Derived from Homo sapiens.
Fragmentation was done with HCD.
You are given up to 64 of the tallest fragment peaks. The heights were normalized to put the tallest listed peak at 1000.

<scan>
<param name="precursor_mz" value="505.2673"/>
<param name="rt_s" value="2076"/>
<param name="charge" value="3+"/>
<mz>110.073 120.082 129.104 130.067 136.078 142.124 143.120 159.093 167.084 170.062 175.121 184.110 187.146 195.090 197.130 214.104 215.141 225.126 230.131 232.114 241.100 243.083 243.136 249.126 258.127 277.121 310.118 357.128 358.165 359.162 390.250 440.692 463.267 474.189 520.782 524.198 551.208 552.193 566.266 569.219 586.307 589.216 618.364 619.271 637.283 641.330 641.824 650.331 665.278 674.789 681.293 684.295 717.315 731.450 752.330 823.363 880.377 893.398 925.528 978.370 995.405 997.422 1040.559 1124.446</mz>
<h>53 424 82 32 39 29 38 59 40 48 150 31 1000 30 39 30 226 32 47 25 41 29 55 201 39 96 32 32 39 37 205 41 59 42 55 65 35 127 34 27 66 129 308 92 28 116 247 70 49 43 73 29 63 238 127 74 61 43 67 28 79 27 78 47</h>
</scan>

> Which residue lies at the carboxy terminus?
R = arginine.

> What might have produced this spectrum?
TLQMDGHILDSKR, confident, 99%

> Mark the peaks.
{"y1": 175.121, "y3": 390.250, "y5": 618.364, "y6": 731.450, "y8": 925.528, "y8(2+)": 463.267, "y9": 1040.559, "y9(2+)": 520.782, "y10(2+)": 586.307, "y11(2+)": 650.331, "b2": 215.141, "y11-H2O(2+)": 641.330, "y11-NH3(2+)": 641.824, "b2-H2O": 197.130, "a2": 187.146, "internal GH": 195.090, "internal DGH": 310.118, "imm H": 110.073}

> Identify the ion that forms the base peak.
Ion: a2. m/z: 187.146. Corresponds to the first 2 residues (TL), charge 1+, minus CO.

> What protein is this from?
Leucine carboxyl methyltransferase 1 (LCMT1, Q9UIC8), residues 152 to 164.

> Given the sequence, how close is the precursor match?
Error in ppm: +5.4 (calculated m/z 505.2646).